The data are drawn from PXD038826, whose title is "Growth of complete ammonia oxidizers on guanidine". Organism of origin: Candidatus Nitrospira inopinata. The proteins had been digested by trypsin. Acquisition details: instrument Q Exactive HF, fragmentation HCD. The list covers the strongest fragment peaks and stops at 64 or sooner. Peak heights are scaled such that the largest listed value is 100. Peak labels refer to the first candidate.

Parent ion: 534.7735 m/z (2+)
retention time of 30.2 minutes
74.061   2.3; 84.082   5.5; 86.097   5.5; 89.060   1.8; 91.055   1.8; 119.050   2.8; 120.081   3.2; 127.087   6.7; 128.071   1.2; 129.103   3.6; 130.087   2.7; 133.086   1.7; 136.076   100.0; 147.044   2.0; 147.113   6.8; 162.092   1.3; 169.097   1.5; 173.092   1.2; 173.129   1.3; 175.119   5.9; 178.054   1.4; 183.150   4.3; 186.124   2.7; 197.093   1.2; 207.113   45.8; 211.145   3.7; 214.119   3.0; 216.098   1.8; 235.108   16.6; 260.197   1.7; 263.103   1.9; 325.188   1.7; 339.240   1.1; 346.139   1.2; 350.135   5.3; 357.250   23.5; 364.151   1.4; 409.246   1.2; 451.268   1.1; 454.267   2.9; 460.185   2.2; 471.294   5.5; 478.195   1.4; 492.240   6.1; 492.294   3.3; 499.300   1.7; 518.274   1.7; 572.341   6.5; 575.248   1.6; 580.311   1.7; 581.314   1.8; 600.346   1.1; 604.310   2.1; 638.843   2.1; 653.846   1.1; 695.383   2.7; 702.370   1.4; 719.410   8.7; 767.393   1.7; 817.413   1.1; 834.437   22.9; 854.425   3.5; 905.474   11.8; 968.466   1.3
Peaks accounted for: 147.113 (y1), 260.197 (y2), 357.250 (y3), 471.294 (y4), 572.341 (y5), 719.410 (y6), 834.437 (y7), 905.474 (y8), 235.108 (b2), 350.135 (b3), 129.103 (y1-H2O), 130.087 (y1-NH3), 339.240 (y3-H2O), 454.267 (y4-NH3), 817.413 (y7-NH3), 207.113 (a2), 183.150 (internal-PI-CO), 211.145 (internal-PI), 216.098 (internal-TN), 263.103 (internal-DF), 325.188 (internal-NPI), 346.139 (internal-DFT-H2O), 364.151 (internal-DFT), 478.195 (internal-DFTN), 74.061 (imm T), 84.082 (imm K-NH3), 86.097 (imm L/I), 120.081 (imm F), 136.076 (imm Y)
Sequences that fit:
1) YADFTNPIK (firm)
PTMs: none
Theoretical neutral mass: 1067.5288 Da
Precursor mass error: +3.4 ppm
Matched intensity: 80%
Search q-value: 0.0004
Protein's organism: Candidatus Nitrospira
Residues whose order the peaks leave open: none